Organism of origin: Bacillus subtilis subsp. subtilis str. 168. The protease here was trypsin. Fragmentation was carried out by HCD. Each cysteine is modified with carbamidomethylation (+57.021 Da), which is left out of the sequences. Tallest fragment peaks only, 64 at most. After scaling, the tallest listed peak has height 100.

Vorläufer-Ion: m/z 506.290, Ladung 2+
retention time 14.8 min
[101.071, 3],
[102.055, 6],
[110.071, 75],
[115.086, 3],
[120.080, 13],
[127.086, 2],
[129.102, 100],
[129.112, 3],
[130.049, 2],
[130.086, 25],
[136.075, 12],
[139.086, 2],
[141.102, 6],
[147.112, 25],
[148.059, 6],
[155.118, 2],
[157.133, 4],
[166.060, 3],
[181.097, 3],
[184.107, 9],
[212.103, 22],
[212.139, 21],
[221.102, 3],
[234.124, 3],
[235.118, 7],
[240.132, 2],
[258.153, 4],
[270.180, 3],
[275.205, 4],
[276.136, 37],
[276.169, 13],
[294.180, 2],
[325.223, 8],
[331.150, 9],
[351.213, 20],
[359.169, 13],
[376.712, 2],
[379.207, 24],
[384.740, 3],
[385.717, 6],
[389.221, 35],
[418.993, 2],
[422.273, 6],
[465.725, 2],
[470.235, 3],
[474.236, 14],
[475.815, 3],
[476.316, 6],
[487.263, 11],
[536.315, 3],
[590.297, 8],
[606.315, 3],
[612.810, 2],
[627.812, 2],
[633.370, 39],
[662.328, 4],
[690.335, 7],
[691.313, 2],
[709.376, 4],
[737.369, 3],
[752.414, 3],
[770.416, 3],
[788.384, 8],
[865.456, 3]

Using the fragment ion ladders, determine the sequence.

Precursor m/z 506.290, charge 2+, neutral mass 1010.565 Da.

y ions read from the C-terminal end; the starting point is water plus a proton (19.018):
y1 147.112: +128.094 = K
y2 275.205: +128.093 = K
y3 422.273: +147.068 = F
y4 536.315: +114.042 = N
y5 633.370: +97.055 = P
y6 770.416: +137.046 = H
From the last y ion up to MH+: 241.16 = maybe L/I + Q; order not shown

b series, read from the N-terminus, beginning at a proton (1.007):
b? 379.207: +378.200 = residues not identified by this step
b? 590.297: +211.090 = maybe N + P; order not shown
b? 737.369: +147.072 = F
b? 865.456: +128.087 = K
The gap from the last b ion to the whole peptide (MH+, less water) is 128.11, which corresponds to K

These singly charged ions give only part of the sequence: <gap 241.16>HPNFKK.

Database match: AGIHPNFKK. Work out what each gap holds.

241.16 = AGI (calculated 241.143)
Total: 1010.566 Da calculated, 1010.565 Da from the precursor.

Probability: 99%
Annotation: a2 101.071, imm(H) 110.071, imm(F) 120.080, y1-H2O 129.102, y1-NH3 130.086, y1 147.112, y2 275.205, a4 351.213, int. PNF 359.169, b4 379.207, y6^2+ 385.717, y3 422.273, int. PNFK 487.263, y4 536.315, b6 590.297, y5 633.370, a7 709.376, b7 737.369, y6 770.416, b8 865.456